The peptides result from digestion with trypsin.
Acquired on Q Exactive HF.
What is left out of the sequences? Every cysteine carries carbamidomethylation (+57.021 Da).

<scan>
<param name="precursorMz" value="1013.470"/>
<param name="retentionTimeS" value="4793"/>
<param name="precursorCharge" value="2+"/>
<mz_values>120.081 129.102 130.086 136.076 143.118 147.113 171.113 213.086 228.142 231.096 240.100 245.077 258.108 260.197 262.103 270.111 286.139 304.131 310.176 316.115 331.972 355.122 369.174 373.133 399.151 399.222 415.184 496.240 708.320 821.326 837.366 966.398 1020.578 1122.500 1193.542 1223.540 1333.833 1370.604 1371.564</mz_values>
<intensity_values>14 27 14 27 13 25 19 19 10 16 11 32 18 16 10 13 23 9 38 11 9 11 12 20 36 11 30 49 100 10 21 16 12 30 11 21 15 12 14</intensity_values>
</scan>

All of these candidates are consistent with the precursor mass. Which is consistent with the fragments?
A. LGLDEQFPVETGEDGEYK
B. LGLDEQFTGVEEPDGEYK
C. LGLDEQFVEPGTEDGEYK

Option B, LGLDEQFTGVEEPDGEYK. Totals of matched b and y ions: 7 for A, 11 for B and 7 for C.

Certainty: 99%
Peak labels: {"y(6)": 708.320, "y(4)": 496.240, "y(2)": 310.176, "internal-EPDG": 399.151, "internal-DE": 245.077, "internal-GLDE": 415.184, "y(10)": 1122.500, "y(1)-H2O": 129.102, "imm(Y)": 136.076, "y(1)": 147.113, "internal-GLD": 286.139, "y(11)": 1223.540, "y(7)": 837.366, "internal-DEQ": 373.133, "internal-PD": 213.086, "b(2)": 171.113, "internal-EQ": 258.108, "y(8)": 966.398, "imm(F)": 120.081, "y(1)-NH3": 130.086, "internal-PDG": 270.111, "a(2)": 143.118, "y(12)": 1370.604, "internal-DEQ-H2O": 355.122, "b(4)": 399.222, "internal-EQ-H2O": 240.100}